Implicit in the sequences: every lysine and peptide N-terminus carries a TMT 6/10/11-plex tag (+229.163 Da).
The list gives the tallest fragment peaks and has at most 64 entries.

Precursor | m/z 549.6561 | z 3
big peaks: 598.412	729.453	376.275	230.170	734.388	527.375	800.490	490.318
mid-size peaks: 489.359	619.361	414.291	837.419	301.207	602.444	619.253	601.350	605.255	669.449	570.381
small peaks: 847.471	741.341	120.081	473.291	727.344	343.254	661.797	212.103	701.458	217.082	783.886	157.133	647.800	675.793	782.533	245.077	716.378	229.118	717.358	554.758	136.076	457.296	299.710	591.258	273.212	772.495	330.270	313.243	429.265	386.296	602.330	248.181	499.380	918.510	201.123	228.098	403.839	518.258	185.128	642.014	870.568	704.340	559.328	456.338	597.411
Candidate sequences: {"ALIAMALDENK": "confident"}
Modifications: only the fixed ones
Formula: C67[13C]8H129N15[15N]2O21S
Calculated monoisotopic mass: 1645.9479 Da
Error: -0.9 ppm
Cleavages seen: 10 of 10
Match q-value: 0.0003
Protein's organism: Drosophila melanogaster
Observed mass: 1645.946 Da
Stretches of unproven order: none
Peaks accounted for:
int. IA-CO	157.13
int. IA	185.13
int. LD-CO	201.12
int. DE-CO	217.08
int. LD	229.12
tag ion	230.17
int. DE	245.08
a1	273.21
b1	301.21
y1	376.28
a2	386.30
b2	414.29
y2-NH3	473.29
y2	490.32
a3	499.38
b3	527.38
b4	598.41
y3-H2O	601.35
y3-NH3	602.33
y3	619.36
a5	701.46
y4-H2O	716.38
y4-NH3	717.36
b5	729.45
y4	734.39
a6	772.50
b6	800.49
y5	847.47
y6	918.51

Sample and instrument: The sample analysed here came from Drosophila melanogaster. The sample: run type: fraction series; strain: w1118; material: thorax (skeletal muscle), male; mixed conditions: age 1 week and 8 weeks; fraction: 13. The proteins had been digested by trypsin. Acquisition details: instrument Orbitrap Fusion, fragmentation HCD.